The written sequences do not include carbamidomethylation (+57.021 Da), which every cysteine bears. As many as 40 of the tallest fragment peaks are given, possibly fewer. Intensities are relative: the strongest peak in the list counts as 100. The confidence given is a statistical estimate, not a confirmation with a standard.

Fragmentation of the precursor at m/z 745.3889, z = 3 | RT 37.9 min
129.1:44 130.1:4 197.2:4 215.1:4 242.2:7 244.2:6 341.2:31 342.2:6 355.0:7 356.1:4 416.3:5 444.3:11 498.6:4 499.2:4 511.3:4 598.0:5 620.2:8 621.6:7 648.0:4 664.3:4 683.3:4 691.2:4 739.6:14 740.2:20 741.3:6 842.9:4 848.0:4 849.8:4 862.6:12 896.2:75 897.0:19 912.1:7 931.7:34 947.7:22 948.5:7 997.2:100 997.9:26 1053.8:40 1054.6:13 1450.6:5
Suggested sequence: KIMAPPERDLSPSEGDVAPPK
ID confidence: 99%
Modifications: none
Calculated monoisotopic mass: 2233.1413 Da
Precursor mass error: +1.6 ppm
Explained intensity: 73%
Bond coverage: 10 of 20
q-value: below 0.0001
Neutral mass: 2233.145 Da
Residues whose order the peaks leave open: P5-S11, P12-E14, G15-D16, P20-K21
Peak assignments: y1-H2O (129.1), b2 (242.2), y2 (244.2), y3 (341.2), a4 (416.3), b4 (444.3), y10(2+) (498.6), y5 (511.3), b11(2+) (620.2), y7 (683.3), precursor-H2O(3+) (739.6), b16(2+) (862.6), y17(2+) (896.2), b17(2+) (912.1), y18(2+) (931.7), b18(2+) (947.7), y19(2+) (997.2), y20(2+) (1053.8), y14-NH3 (1450.6)

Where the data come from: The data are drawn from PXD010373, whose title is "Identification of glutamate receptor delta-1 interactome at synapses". This one is from Mus musculus. Experimental condition: strain: Swiss; material: brain synaptic membrane fraction; time: postnatal day 15; extract: immunoprecipitation, on-bead tryptic digest. Proteins were cut into peptides with trypsin. MS2 spectra: HCD, acquired on Orbitrap Fusion Lumos. Fragment masses are of low resolution, good to about 0.5 m/z.